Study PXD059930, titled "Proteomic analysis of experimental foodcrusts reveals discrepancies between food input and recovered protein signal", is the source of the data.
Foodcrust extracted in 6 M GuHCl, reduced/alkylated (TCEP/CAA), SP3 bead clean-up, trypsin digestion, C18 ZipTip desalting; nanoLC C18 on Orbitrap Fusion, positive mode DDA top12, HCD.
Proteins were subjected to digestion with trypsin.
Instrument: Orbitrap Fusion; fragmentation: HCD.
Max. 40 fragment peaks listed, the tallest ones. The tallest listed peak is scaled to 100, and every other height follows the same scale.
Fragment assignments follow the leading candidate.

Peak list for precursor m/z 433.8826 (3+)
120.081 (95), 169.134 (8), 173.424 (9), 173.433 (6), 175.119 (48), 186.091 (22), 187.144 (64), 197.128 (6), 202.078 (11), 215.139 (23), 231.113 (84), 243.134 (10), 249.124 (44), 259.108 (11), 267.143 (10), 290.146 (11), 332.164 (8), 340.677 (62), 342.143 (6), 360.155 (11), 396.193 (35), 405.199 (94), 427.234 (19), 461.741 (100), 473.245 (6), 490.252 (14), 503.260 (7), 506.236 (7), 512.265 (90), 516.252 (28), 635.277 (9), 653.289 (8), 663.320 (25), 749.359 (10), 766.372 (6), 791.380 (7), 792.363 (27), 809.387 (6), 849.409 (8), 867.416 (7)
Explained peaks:
175.12: y1 +R
290.15: y2 +D
267.14: y4^2 +SR
340.68: y5^2 +F
809.39: y6 +E
405.20: y6^2
461.74: y7^2 +L
512.27: y8^2 +T
516.25: y4-NH3
663.32: y5-NH3
332.16: y5-NH3^2
791.38: y6-H2O
792.36: y6-NH3
396.19: y6-H2O^2
503.26: y8-H2O^2
259.11: b2-H2O
360.16: b3-H2O
249.12: a2
187.14: int(TL-CO)
197.13: int(TL-H2O)
215.14: int(TL)
243.13: int(LE)
506.24: int(FSRD)
120.08: Imm-F
Plausible peptides:
#1 EFTLEFSRDR [firm]
Precursor mass error: +0.4 ppm
Matched intensity: 78%
Backbone bonds with an ion: 7 of 9
Order taken from the database: E1-F2, S7-R8